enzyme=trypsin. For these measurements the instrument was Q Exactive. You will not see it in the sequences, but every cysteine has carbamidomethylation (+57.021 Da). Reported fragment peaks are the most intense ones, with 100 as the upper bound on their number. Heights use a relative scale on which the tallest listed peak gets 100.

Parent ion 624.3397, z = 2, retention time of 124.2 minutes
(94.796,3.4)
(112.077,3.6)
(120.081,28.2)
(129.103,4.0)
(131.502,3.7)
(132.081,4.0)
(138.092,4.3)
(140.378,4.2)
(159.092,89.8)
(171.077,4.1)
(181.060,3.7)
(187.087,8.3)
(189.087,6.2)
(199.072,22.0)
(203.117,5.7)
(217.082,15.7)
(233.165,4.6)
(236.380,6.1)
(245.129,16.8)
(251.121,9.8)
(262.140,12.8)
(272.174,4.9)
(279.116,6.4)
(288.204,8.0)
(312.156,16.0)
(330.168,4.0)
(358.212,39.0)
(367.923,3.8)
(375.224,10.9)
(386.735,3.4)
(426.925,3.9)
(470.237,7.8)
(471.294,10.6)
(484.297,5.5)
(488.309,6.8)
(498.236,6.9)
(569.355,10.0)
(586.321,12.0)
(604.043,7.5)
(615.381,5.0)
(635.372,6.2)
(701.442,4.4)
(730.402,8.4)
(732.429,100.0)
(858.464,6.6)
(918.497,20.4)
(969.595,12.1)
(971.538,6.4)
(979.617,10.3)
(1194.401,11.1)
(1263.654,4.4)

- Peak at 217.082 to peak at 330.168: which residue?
  The step is 113.086; leucine or isoleucine (L/I) has residue mass 113.084 and matches it.

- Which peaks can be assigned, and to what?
  F immonium at 120.081, y1-H2O at 129.103, W immonium at 159.092, a2 at 189.087, b2-H2O at 199.072, b2 at 217.082, internal-PF at 245.129, y2 at 262.140, b3-H2O at 312.156, b3 at 330.168, internal-PFL at 358.212, y3 at 375.224, internal-PFLI at 471.294, y4 at 488.309, b4-H2O at 498.236, internal-PFLID at 586.321, y5 at 635.372, y6 at 732.429

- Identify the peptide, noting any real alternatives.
  ESLWPFLIDK, 99%

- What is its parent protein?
  Methionine adenosyltransferase 2 subunit beta (Mat2b, Q5U2R0), residues 317 to 326.